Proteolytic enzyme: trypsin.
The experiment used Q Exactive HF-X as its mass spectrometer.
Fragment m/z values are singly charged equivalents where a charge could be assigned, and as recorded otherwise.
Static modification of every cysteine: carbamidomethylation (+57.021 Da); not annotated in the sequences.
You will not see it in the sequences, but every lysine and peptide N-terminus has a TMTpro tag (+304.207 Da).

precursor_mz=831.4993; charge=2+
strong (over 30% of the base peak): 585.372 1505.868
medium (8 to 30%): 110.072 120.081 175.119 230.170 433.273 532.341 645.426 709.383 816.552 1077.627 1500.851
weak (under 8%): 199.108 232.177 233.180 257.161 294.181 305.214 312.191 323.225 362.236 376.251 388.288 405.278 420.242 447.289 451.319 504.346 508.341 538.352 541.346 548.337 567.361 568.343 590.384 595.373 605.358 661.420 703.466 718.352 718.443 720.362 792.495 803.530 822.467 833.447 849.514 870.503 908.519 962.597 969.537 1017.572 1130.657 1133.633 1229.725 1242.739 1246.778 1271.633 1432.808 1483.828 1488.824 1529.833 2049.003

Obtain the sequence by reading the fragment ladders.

The precursor is at m/z 831.4993, its charge is 2+, and its neutral mass is 1660.984 Da.

The y series goes from the C-terminus, and its starting value is water plus a proton (19.018):
y1 175.119: +156.101 = R
y? 585.372: +410.253 = a stretch of undetermined residues
y? 870.503: +285.131 = a gap (could be E + R, or V + W, in either order)
y? 1017.572: +147.069 = F
y? 1130.657: +113.085 = L/I
y? 1229.725: +99.068 = V
From the last y ion up to MH+: 432.27 = a gap (could be Q, or A + G, after taking off the terminal +304.21, in either order)

Beginning at a proton (1.007), read the b ions from the N-terminus:
b1 362.236: +361.229 = G with the terminal +304.21
b2 433.273: +71.037 = A
b3 532.341: +99.068 = V
b4 645.426: +113.085 = L/I
b5 792.495: +147.069 = F
b6 849.514: +57.019 = G
b7 962.597: +113.083 = L/I
b8 1077.627: +115.030 = D

Sequence with mass gaps: GAVLFGLD[410.253]R. L stands for leucine or isoleucine, which have the same mass.

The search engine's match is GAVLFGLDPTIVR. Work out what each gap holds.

PTIV accounts for the 410.253 gap (calc. 410.253).
Calculated mass 1660.984 Da; observed 1660.984 Da.

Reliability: confident
Marked peaks:
| m/z | ion |
|---|---|
| 585.37 | y5 |
| 1077.63 | b8 |
| 120.08 | Imm-F |
| 532.34 | b3 |
| 175.12 | y1 |
| 645.43 | b4 |
| 433.27 | b2 |
| 305.21 | whole tag |
| 792.50 | b5 |
| 849.51 | b6 |
| 1130.66 | y10 |
| 1017.57 | y9 |
| 568.34 | y5-NH3 |
| 362.24 | b1 |
| 567.36 | y5-H2O |
| 962.60 | b7 |
| 294.18 | PTI-H2O internal |
| 870.50 | y8 |
| 504.35 | a3 |
| 199.11 | PT internal |
| 312.19 | PTI internal |
| 257.16 | y2-NH3 |
| 405.28 | a2 |
| 1229.73 | y11 |